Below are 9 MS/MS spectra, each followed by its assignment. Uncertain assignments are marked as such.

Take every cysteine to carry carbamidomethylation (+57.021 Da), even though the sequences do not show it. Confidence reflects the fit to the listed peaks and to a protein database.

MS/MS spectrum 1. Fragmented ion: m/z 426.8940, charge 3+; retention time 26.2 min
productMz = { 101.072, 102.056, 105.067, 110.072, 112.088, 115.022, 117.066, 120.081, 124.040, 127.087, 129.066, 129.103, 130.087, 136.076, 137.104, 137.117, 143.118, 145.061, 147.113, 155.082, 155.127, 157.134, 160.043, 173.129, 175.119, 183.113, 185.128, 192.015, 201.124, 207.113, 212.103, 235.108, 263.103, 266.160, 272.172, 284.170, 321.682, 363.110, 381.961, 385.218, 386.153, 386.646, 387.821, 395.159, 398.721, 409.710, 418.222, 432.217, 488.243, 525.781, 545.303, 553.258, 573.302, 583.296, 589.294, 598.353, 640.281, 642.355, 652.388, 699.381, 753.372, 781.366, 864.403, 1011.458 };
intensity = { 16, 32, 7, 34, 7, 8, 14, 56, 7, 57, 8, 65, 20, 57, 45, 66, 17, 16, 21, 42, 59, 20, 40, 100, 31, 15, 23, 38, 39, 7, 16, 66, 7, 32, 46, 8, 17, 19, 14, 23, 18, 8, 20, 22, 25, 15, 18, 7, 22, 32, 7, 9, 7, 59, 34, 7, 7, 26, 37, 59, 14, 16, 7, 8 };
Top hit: LDER[Label:13C(6)15N(4)]EAGITEK[Label:13C(6)15N(2)]
Conf.: very strong, 99%
Could also be: nothing close
Annotation:
immonium E 102.056
y1-H2O 137.117
y1 155.127
a2 201.124
y2-H2O 266.160
y2 284.170
y3 385.218
y9++ 525.781
y10++ 583.296
a7 753.372
b7 781.366

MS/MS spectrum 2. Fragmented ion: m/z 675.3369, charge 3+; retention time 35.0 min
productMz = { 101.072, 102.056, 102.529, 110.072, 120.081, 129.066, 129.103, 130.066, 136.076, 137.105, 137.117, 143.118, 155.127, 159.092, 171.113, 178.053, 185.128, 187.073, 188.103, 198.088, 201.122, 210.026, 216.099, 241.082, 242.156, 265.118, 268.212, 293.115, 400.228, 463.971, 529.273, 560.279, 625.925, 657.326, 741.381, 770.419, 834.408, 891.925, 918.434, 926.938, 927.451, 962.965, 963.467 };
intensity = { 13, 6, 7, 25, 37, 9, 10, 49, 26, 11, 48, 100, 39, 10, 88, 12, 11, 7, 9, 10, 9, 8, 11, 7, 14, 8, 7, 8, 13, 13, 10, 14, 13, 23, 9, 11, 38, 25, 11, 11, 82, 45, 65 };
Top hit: VAADGESR[Label:13C(6)15N(4)]EESLIQESASK[Label:13C(6)15N(2)]
Conf.: very strong, 99%
Could also be: nothing close
Annotation:
immonium Q 101.072
immonium E 102.056
y1-H2O 137.117
a2 143.118
y1 155.127
b2 171.113
AD internal 187.073
SL internal 201.122
y2 242.156
y4 400.228
y5 529.273
y6 657.326
y13++ 741.381
y7 770.419
y15++ 834.408
b17++ 891.925
y17-H2O++ 918.434
b18-NH3++ 926.938
y17++ 927.451
y18++ 962.965
y18++ iso1 963.467

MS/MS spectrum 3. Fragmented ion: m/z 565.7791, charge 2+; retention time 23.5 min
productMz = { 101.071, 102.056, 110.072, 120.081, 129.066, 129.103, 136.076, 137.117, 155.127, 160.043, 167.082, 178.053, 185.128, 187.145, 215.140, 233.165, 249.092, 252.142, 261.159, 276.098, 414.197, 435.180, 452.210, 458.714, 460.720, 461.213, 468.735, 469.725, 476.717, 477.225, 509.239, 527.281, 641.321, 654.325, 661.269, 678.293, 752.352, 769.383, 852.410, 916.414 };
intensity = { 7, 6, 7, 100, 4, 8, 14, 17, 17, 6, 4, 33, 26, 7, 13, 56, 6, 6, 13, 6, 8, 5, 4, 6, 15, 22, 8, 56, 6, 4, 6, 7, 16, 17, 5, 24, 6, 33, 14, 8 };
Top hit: LTM[Oxidation]QNLNDR[Label:13C(6)15N(4)]
Conf.: moderate, 75%
Could also be: ITM[Oxidation]QNLNDR[Label:13C(6)15N(4)], very weak, 25%
These differ only by I and L, which have the same mass.
Annotation (first sequence):
immonium Q 101.071
y1 185.128
a2 187.145
b2 215.140
y3 414.197
y7++ 458.714
y8++ 509.239
y4 527.281
y5 641.321
y6-NH3 752.352
y6 769.383
y7 916.414

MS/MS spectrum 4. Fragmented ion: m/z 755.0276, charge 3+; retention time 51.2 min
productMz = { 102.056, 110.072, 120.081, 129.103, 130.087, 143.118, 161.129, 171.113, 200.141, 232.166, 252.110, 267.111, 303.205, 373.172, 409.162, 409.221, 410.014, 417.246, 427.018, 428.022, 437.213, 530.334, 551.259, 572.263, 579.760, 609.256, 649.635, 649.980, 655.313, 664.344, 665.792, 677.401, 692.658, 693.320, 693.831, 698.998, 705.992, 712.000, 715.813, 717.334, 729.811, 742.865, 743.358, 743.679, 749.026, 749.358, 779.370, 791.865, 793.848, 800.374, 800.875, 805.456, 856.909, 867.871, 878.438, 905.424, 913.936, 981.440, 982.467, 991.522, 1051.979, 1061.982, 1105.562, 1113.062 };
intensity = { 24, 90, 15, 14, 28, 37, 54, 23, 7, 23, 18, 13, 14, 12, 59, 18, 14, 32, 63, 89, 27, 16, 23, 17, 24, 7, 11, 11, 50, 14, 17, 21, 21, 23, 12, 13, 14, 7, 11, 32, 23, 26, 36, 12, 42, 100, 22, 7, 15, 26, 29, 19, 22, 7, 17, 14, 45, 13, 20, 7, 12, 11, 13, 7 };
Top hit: not identified

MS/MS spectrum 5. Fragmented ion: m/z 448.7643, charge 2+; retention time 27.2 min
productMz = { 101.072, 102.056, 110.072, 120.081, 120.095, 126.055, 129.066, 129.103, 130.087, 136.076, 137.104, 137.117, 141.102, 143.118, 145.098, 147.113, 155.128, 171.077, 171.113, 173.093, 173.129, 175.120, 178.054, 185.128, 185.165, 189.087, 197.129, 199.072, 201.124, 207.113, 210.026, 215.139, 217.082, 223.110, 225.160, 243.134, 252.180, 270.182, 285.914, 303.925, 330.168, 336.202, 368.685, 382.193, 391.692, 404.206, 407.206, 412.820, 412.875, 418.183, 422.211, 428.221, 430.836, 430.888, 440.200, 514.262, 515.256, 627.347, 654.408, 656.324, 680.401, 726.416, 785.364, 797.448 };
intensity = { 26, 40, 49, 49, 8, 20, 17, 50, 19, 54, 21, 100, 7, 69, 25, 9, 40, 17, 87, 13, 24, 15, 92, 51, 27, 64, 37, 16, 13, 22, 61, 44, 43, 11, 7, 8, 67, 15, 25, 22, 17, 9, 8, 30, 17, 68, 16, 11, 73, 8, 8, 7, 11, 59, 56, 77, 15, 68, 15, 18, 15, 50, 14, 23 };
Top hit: VAVLSQNR[Label:13C(6)15N(4)]
Conf.: very strong, 99%
Could also be: nothing close
Annotation:
immonium Q 101.072
a2 143.118
b2 171.113
y1 185.128
b3 270.182
y4 514.262
y5 627.347
y6 726.416
y7 797.448

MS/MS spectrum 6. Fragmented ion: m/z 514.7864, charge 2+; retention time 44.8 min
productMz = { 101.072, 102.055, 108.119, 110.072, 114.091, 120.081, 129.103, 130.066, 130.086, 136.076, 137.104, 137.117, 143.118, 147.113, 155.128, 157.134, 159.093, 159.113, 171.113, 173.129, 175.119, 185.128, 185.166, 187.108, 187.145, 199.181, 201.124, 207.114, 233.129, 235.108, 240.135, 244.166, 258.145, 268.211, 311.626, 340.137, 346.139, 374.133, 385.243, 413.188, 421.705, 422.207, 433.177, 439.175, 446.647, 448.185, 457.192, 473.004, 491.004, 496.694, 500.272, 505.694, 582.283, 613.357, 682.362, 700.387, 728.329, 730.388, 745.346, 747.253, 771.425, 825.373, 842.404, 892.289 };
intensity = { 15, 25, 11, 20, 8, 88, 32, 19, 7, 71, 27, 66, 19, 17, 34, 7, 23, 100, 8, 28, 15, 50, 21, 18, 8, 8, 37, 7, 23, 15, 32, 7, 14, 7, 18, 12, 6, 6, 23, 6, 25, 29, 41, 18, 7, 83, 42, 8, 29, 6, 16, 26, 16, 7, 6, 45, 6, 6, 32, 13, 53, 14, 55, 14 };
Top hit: GSLASLDSLR[Label:13C(6)15N(4)]
Conf.: very strong, 99%
Could also be: nothing close
Annotation:
y1 185.128
b3-H2O 240.135
b3 258.145
y3 385.243
y4 500.272
y5 613.357
y6 700.387
y7 771.425

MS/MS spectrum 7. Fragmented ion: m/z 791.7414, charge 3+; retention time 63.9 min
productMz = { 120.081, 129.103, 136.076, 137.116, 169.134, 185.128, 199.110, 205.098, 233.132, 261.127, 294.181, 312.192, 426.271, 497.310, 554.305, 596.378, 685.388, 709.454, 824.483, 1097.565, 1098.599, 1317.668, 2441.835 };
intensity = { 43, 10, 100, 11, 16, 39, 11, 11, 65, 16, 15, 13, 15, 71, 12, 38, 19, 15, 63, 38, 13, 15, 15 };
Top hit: M[Oxidation]LPTIIADNAGYDSADLVAQLR[Label:13C(6)15N(4)]
Conf.: strong, 90%
Could also be: nothing close
Annotation:
immonium Y 136.076
y1 185.128
PT internal 199.110
a2 233.132
b2 261.127
b3-CH4SO 294.181
LPT internal 312.192
y3 426.271
y4 497.310
b5-H2O 554.305
y5 596.378
b6 685.388
y6 709.454
y7 824.483
y10 1097.565
y12 1317.668

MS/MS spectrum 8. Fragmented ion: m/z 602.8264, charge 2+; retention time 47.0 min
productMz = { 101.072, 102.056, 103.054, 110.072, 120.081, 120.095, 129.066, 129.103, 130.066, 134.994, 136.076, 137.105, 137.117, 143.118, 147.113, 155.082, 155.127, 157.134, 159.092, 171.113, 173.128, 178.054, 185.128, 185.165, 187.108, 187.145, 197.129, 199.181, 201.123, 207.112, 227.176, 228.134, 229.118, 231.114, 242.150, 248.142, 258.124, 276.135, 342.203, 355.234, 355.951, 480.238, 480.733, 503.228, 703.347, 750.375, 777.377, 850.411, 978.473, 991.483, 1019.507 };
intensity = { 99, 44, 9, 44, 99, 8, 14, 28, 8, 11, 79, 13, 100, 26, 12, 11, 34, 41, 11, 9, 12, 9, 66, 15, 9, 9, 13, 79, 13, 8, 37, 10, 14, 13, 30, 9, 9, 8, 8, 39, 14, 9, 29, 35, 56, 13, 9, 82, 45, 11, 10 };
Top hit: LLQFVTGTCR[Label:13C(6)15N(4)]
Conf.: very strong, 99%
Could also be: nothing close
Annotation:
immonium Q 101.072
immonium F 120.081
y1 185.128
a2 199.181
b2 227.176
b3 355.234
y8-H2O++ 480.733
y4 503.228
y6 703.347
y7 850.411
y8 978.473

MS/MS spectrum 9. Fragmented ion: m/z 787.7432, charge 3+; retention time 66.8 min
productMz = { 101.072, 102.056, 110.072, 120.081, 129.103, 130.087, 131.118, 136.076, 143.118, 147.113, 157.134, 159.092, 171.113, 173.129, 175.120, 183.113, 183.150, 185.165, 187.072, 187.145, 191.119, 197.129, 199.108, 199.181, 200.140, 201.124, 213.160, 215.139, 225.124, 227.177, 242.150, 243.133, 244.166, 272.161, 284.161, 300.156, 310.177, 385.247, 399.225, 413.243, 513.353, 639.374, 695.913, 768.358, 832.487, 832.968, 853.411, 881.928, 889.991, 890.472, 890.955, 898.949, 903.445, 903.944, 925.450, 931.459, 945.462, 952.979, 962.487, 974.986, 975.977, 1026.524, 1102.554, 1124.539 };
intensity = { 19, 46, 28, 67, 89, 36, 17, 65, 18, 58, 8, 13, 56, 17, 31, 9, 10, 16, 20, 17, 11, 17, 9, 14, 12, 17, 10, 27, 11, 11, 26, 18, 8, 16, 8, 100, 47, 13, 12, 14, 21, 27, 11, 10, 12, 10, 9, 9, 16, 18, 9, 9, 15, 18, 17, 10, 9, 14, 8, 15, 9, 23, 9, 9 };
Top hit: LGEIVTTIPTIGFNVETVEYK with a potassium ion in place of a proton (+37.956 Da) (unlocalised)
Conf.: very weak, 25%
Could also be: nothing close
Annotation:
immonium E 102.056
immonium F 120.081
y1-H2O 129.103
y1-NH3 130.087
immonium Y 136.076
a2 143.118
y1 147.113
b2 171.113
a3 272.161
b3 300.156
y2 310.177
a4 385.247
GEIV internal 399.225
b4 413.243
y16++ 925.450
y17++ 974.986

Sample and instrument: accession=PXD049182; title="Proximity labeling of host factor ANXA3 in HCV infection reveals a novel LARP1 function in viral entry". Sample conditions: organism: Homo sapiens; hepatitis C virus; strain: Huh7.5; material: cell lysate streptavidin pull-down; extract: biotinylated proteins, streptavidin enrichment, in-gel trypsin digest. Proteins were proteolysed with trypsin. Tandem mass spectra were obtained on Q Exactive by means of HCD fragmentation.